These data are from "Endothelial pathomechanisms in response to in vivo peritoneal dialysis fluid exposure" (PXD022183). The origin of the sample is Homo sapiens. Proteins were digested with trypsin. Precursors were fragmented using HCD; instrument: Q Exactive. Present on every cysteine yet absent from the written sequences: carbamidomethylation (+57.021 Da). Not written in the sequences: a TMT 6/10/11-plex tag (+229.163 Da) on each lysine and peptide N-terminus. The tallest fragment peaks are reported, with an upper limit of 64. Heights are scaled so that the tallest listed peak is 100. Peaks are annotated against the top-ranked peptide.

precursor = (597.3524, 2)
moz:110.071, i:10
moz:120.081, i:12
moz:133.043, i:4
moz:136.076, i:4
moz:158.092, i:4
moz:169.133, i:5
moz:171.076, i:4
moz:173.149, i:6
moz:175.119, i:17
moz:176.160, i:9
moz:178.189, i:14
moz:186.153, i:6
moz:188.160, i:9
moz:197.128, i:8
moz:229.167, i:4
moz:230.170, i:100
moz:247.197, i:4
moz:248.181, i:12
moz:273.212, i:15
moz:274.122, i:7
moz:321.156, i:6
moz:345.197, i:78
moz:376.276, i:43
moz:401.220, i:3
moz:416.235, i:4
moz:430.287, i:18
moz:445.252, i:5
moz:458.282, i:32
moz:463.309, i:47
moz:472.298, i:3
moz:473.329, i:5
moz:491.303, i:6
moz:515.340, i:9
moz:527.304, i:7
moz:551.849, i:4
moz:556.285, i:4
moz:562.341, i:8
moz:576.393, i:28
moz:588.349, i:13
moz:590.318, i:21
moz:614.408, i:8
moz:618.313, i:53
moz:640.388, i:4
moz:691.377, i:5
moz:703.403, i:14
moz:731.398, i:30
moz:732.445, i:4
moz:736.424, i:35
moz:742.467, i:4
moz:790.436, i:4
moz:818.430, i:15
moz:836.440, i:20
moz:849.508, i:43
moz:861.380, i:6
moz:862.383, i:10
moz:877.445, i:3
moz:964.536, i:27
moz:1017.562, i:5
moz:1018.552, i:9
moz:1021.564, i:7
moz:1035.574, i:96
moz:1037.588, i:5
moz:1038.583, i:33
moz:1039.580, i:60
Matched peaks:
y1 +K: 376.276
y2 +S: 463.309
y3 +L: 576.393
b2 +EG: 416.235
b4 +MA: 618.313
b5 +L: 731.398
b6 +S: 818.430
a4: 590.318
a5: 703.403
a6: 790.436
parent-H2O++: 588.349
intact tag: 230.170
Likeliest peptide: EGMALSK
Estimated probability: 75%
Measured neutral mass: 1192.690 Da